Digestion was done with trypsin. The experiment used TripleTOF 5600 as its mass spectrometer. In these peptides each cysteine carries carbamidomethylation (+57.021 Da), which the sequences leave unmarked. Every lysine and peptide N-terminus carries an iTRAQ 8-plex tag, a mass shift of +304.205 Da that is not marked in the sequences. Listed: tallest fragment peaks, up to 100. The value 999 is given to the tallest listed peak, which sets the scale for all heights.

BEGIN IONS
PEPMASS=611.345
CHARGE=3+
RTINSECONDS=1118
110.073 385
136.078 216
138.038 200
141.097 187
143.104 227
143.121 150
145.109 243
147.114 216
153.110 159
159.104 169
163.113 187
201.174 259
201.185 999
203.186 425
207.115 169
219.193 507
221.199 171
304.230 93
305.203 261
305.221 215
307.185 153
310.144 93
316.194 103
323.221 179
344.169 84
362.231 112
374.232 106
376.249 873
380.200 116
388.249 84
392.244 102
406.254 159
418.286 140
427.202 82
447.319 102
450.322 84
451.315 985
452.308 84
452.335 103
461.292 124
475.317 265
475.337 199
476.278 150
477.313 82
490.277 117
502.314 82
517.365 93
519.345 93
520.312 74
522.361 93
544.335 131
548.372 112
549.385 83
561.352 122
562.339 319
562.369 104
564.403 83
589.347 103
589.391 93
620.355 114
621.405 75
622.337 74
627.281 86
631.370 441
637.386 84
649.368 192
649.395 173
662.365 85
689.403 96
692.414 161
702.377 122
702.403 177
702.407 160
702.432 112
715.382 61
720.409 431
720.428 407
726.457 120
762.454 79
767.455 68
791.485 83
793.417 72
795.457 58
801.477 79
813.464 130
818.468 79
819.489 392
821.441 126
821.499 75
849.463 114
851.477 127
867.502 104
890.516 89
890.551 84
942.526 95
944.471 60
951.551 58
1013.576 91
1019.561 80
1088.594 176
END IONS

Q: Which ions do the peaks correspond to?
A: 376.249 -> b1, 447.319 -> a2, 451.315 -> y1, 475.317 -> b2, 544.335 -> b3-H2O, 631.370 -> b4-H2O, 649.395 -> b4, 702.407 -> b5-H2O, 720.428 -> b5, 726.457 -> y3, 795.457 -> y4-H2O, 801.477 -> b6-H2O, 813.464 -> y4, 819.489 -> b6, 890.516 -> b7, 942.526 -> y5, 1013.576 -> y6, 1019.561 -> b8, 1088.594 -> b9-H2O

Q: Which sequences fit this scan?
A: {"AVSSAVAESFQK": "99%"}